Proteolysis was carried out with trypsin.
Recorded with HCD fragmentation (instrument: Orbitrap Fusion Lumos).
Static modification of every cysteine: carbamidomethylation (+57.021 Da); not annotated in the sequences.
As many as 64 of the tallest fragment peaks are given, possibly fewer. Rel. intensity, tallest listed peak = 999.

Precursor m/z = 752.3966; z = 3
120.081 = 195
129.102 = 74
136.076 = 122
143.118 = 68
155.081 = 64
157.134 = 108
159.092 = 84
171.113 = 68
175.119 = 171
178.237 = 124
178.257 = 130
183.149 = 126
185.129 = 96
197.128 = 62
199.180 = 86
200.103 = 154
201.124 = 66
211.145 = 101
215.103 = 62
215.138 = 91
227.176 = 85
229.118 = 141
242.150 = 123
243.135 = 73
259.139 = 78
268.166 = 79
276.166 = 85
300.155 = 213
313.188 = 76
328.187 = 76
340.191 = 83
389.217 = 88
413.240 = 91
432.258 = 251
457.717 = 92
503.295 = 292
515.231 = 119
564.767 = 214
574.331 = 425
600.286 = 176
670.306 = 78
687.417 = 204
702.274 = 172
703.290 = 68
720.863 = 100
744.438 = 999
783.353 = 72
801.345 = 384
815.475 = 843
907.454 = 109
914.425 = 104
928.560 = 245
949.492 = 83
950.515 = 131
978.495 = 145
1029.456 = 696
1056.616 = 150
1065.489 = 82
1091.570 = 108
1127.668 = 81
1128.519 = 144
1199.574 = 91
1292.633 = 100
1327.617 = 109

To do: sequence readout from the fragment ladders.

From precursor m/z 752.3966 and charge 3+, the neutral mass comes to 2254.168 Da.

y ions: C-terminus first, starting mass water plus a proton (19.018):
y1 175.119: +156.101 = R
y2 276.166: +101.047 = T
y(n) 432.258: +156.092 = a gap consistent with R, or G + V
y(n) 503.295: +71.037 = A
y(n) 574.331: +71.036 = A
y(n) 687.417: +113.086 = L/I
y(n) 744.438: +57.021 = G
y(n) 815.475: +71.037 = A
y(n) 928.560: +113.085 = L/I
y(n) 1056.616: +128.056 = Q
From the final y ion to the full peptide (MH+): 1198.56 = a gap, not read here

b series | from N-terminus | start H+ (1.007):
b(n) 702.274: +701.267 = a gap, not read here
b(n) 801.345: +99.071 = V
b(n) 914.425: +113.080 = L/I
b(n) 1029.456: +115.031 = D
b(n) 1128.519: +99.063 = V
b(n) 1199.574: +71.055 = A
b(n) 1327.617: +128.043 = Q

Combined: <701.267>VLDVAQLAGLAA<156.092>TR. These steps give only the mass of each gap. L is written for L/I.

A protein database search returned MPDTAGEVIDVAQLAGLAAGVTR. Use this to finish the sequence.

MPDTAGE accounts for the 701.267 gap (calc. 701.269).
GV accounts for the 156.092 gap (calc. 156.090).
The whole peptide comes to 2254.163 Da, against 2254.168 measured.

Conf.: 95%
Assigned peaks:
143.118 internal-VA-CO
157.134 internal-LA-CO
171.113 internal-VA
175.119 y1
185.129 internal-LA
200.103 internal-AQ
201.124 internal-VT
215.103 internal-DV
229.118 internal-EV
242.150 internal-QL
259.139 y2-NH3
276.166 y2
313.188 internal-AQL
328.187 internal-VID
432.258 y4
503.295 y5
574.331 y6
687.417 y7
702.274 b7
744.438 y8
801.345 b8
815.475 y9
914.425 b9
928.560 y10
1029.456 b10
1056.616 y11
1128.519 b11
1199.574 b12
1327.617 b13
Likely interfering peptide: DAILLAFEEINQK/2 at m/z 752.41, with b3 300.155, y3 389.217, b4 413.240, y7 907.454, y8 978.495, y9 1091.570